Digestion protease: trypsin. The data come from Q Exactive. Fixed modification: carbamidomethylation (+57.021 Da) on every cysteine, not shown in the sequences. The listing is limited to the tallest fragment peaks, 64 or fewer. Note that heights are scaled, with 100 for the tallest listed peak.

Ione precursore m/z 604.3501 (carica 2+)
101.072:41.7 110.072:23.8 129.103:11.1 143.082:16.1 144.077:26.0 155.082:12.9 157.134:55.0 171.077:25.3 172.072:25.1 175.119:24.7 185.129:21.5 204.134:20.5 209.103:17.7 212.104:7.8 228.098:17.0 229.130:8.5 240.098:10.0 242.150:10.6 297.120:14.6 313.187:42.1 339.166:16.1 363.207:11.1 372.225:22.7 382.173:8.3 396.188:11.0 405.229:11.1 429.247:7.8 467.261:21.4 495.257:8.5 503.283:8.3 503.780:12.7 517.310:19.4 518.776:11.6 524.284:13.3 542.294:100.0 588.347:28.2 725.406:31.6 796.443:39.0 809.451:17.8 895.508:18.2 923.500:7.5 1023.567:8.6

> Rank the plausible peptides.
1. AIQVAHATVAAR [very high]

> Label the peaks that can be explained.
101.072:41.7[immonium Q] 110.072:23.8[immonium H] 129.103:11.1[unassigned] 143.082:16.1[internal AA] 144.077:26.0[unassigned] 155.082:12.9[unassigned] 157.134:55.0[a2] 171.077:25.3[unassigned] 172.072:25.1[unassigned] 175.119:24.7[y1] 185.129:21.5[b2] 204.134:20.5[unassigned] 209.103:17.7[internal AH] 212.104:7.8[unassigned] 228.098:17.0[unassigned] 229.130:8.5[y2-NH3] 240.098:10.0[unassigned] 242.150:10.6[internal IQ] 297.120:14.6[unassigned] 313.187:42.1[b3] 339.166:16.1[unassigned] 363.207:11.1[y7++] 372.225:22.7[unassigned] 382.173:8.3[unassigned] 396.188:11.0[unassigned] 405.229:11.1[unassigned] 429.247:7.8[unassigned] 467.261:21.4[unassigned] 495.257:8.5[unassigned] 503.283:8.3[y10-H2O++] 503.780:12.7[y10-NH3++] 517.310:19.4[y5] 518.776:11.6[unassigned] 524.284:13.3[unassigned] 542.294:100.0[unassigned] 588.347:28.2[y6] 725.406:31.6[y7] 796.443:39.0[y8] 809.451:17.8[unassigned] 895.508:18.2[y9] 923.500:7.5[unassigned] 1023.567:8.6[y10]

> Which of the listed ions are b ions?
b2 and b3.